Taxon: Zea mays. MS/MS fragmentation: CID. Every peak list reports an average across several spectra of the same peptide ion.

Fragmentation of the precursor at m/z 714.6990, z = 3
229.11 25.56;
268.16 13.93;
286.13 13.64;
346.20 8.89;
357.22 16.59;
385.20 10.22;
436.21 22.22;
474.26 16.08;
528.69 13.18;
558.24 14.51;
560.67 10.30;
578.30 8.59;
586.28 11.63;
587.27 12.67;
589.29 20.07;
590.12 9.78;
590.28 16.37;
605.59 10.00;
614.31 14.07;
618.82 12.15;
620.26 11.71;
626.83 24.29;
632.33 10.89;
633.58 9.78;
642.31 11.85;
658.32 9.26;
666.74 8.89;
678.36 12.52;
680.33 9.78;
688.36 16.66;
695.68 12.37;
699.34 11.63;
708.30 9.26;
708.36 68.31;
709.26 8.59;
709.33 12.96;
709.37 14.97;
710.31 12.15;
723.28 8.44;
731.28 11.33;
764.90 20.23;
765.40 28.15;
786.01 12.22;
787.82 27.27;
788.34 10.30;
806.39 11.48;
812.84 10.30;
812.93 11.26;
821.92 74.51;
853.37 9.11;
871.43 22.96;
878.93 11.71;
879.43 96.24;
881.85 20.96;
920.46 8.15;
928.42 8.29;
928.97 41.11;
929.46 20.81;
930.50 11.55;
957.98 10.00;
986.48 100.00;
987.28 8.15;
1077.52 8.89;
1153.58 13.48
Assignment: GLDVDNLYVSHIQVN[Deamidated]QAQK
ID confidence: 95%
Next best: none in contention
Matched intensity: 55%
Protein: Large ribosomal subunit protein uL22 (RPL17, O48557)
Location: 107-125
Stretches of unproven order: S10-Q13, A17-K19
Peak annotations: 346.20 -> y3, 474.26 -> y4, 589.29 -> y5, 688.36 -> y6, 1153.58 -> y10, 626.83 -> y11^2, 708.36 -> y12^2, 764.90 -> y13^2, 821.92 -> y14^2, 879.43 -> y15^2, 928.97 -> y16^2, 986.48 -> y17^2, 695.68 -> y18^3, 286.13 -> b3, 385.20 -> b4, 812.93 -> y14-H2O^2, 920.46 -> y16-NH3^2, 709.33 -> b7-H2O, 229.11 -> internal-LD, 765.40 -> y13^2 isotope, 929.46 -> y16^2 isotope